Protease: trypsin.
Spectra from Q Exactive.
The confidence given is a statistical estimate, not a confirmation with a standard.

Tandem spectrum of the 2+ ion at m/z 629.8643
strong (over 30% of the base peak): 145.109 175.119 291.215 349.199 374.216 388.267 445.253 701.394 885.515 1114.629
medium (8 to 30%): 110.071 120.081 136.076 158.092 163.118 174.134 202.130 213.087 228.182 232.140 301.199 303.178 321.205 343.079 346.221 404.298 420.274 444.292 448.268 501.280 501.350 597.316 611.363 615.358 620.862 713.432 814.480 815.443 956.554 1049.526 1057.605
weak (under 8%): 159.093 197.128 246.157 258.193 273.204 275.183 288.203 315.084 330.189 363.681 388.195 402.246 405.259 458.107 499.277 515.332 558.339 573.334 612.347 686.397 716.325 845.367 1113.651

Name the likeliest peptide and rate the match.
(itraq4)-GTAALGAELGVR, probability 0.99

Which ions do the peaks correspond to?
175.12 -> y1 | 444.29 -> y4 | 573.33 -> y5 | 701.39 -> y7 | 814.48 -> y8 | 885.52 -> y9 | 956.55 -> y10 | 1057.61 -> y11 | 202.13 -> b1 | 303.18 -> b2 | 374.22 -> b3 | 445.25 -> b4 | 558.34 -> b5 | 615.36 -> b6 | 686.40 -> b7 | 815.44 -> b8 | 158.09 -> y1-NH3 | 174.13 -> a1 | 275.18 -> a2 | 346.22 -> a3 | 620.86 -> prec-H2O++ | 145.11 -> cleaved tag

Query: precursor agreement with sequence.
Expected m/z 629.8654; deviation -1.8 ppm.

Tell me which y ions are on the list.
y1, y4, y5, y7, y8, y9, y10 and y11.

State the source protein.
Phospholipid phosphatase 5 (Plpp5, Q3UMZ3), residues 2 to 13.

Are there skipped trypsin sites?
The peptide contains none.